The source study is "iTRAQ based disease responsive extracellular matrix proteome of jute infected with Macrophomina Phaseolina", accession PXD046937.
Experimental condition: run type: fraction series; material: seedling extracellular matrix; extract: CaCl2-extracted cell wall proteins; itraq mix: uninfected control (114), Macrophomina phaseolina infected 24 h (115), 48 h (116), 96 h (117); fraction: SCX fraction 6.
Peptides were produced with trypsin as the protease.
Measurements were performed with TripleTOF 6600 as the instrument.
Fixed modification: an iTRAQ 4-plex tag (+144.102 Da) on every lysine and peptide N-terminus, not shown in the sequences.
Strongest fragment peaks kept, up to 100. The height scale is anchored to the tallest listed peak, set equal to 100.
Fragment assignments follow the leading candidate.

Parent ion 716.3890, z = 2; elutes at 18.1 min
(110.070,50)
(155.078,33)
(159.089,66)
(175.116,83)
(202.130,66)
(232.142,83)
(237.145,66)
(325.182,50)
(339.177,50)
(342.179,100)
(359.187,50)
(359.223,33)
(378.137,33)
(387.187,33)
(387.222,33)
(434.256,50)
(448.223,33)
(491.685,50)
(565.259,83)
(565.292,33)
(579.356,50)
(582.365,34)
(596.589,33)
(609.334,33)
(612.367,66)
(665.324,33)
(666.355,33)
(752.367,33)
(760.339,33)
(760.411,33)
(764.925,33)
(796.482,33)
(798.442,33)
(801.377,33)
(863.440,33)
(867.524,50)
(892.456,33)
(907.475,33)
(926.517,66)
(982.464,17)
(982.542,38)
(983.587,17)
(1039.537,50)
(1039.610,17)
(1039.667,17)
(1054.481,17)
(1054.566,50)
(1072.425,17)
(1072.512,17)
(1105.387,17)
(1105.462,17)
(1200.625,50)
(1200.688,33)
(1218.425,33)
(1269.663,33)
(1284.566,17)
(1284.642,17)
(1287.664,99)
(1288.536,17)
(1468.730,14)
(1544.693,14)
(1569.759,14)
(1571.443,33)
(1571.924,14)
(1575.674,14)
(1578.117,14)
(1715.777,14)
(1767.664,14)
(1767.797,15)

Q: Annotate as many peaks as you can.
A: y1 +R (175.116) | y8 (796.482) | y9 +A (867.524) | y9^2 (434.256) | y10 +D (982.542) | y12 +FA (1200.625) | b1 +S (232.142) | b4 +FAD (565.259) | b8 (863.440) | y3-NH3 (342.179) | y6-NH3 (609.334)

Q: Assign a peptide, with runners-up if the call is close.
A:
1) SFADAGLGPIPSR [firm]